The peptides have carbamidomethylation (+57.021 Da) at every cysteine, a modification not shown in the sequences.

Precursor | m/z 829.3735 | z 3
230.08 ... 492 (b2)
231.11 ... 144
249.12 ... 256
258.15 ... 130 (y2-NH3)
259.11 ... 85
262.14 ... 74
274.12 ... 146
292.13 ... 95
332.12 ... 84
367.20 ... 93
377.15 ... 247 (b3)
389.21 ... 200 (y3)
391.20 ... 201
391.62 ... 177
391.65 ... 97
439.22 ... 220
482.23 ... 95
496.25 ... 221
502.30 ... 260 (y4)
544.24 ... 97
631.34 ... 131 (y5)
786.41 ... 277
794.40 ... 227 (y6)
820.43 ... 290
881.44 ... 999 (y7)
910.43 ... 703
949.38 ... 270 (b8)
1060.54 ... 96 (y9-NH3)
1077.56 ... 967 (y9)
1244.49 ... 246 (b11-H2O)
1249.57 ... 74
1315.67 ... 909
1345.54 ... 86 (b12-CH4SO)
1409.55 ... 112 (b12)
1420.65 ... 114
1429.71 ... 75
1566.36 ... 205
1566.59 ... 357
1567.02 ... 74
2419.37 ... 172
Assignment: DNFYGQHSPDTM[+15.9949]PVSYELNQK, 90%
Mods: oxidation on M12
Calculated monoisotopic mass: 2485.0856 Da
Error: +5.3 ppm
Matched intensity: 46%
Bond coverage: 9 of 20
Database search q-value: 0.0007
Protein: Uridine phosphorylase (udp, A0A0B7GXK4)
Observed mass: 2485.099 Da

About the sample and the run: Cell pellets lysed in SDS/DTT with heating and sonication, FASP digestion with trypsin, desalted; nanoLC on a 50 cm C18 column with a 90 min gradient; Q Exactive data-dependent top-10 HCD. Sample details: organism: Treponema phagedenis; material: cell pellet. Proteins were digested with trypsin. The instrument was Q Exactive.